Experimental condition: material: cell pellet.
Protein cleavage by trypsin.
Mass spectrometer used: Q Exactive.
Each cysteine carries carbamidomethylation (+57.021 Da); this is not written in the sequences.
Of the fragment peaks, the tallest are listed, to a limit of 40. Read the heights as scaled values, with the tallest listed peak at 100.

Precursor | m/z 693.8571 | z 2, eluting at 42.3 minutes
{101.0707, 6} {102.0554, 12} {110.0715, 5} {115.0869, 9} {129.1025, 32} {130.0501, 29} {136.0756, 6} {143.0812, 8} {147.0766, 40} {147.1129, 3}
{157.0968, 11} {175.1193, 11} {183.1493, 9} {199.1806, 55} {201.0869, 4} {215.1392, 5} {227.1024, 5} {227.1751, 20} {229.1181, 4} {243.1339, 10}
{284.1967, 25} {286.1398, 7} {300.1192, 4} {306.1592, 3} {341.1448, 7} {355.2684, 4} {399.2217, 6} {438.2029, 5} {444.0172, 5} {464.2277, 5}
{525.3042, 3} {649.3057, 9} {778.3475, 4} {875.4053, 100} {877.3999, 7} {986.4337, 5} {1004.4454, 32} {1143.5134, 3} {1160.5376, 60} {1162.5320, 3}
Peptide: IIGVEPENAASMR (confident, 99%)
Molecular formula: C58H99N17O20S
Monoisotopic mass: 1385.6973 Da
Mass error: +1.7 ppm
Intensity explained: 75%
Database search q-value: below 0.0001
Source protein: Threonine ammonia-lyase (ilvA, A0A0B7GW96)
Precursor neutral mass: 1385.700 Da
Residues the ladder does not order: N8-A9, A10-S11
Peaks accounted for: immonium E (102.06); internal AA-28 (115.09); internal GV-28 (129.10); internal AA (143.08); internal GV (157.10); y1 (175.12); a2 (199.18); internal EP (227.10); b2 (227.18); internal VE (229.12); b3 (284.20); internal GVE (286.14); y2 (306.16); internal PEN (341.14); internal IGVE (399.22); y8^2 (438.20); y4 (464.23); y6 (649.31); y7 (778.35); y8 (875.41); y9-18 (986.43); y9 (1004.45); y11-17 (1143.51); y11 (1160.54)